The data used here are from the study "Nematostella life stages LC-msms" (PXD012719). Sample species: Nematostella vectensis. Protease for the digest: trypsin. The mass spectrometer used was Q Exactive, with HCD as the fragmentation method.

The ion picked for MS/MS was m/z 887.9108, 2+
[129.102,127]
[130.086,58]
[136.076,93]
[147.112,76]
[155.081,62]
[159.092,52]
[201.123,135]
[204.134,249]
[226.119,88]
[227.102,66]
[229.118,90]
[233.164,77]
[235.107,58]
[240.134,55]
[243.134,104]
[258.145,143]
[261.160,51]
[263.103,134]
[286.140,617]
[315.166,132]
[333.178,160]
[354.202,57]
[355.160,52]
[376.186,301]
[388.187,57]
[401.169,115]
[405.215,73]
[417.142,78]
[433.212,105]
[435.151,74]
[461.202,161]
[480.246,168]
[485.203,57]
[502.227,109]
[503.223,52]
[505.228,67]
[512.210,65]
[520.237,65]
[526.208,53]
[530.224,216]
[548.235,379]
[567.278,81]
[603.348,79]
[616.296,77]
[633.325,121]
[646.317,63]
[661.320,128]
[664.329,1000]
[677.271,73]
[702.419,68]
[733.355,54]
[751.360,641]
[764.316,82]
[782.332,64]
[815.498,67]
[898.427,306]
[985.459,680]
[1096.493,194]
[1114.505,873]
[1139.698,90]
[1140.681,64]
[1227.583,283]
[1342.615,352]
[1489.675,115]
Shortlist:
1. GDIFDIESFSPSFEGK 99%
Mods: none
Mass error: -1.5 ppm
Share of listed intensity explained: 82%
Backbone bonds with an ion: 13 of 15
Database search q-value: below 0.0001
Precursor neutral mass: 1773.807 Da
Order not fixed by the main ion series: G1-I3
Fragment matches: 129.102 -> y1-H2O | 130.086 -> y1-NH3 | 147.112 -> y1 | 201.123 -> internal-DI-CO | 204.134 -> y2 | 229.118 -> internal-DI | 233.164 -> internal-IF-CO | 235.107 -> internal-SF | 243.134 -> internal-IE | 258.145 -> a3 | 261.160 -> internal-IF | 263.103 -> internal-FD | 286.140 -> b3 | 315.166 -> y3-H2O | 333.178 -> y3 | 376.186 -> internal-DIF | 405.215 -> a4 | 433.212 -> b4 | 461.202 -> internal-PSFE | 480.246 -> y4 | 505.228 -> internal-FDIE | 520.237 -> a5 | 530.224 -> b5-H2O | 548.235 -> b5 | 567.278 -> y5 | 633.325 -> a6 | 646.317 -> y6-H2O | 661.320 -> b6 | 664.329 -> y6 | 733.355 -> y7-H2O | 751.360 -> y7 | 898.427 -> y8 | 985.459 -> y9 | 1096.493 -> y10-H2O | 1114.505 -> y10 | 1227.583 -> y11 | 1342.615 -> y12 | 1489.675 -> y13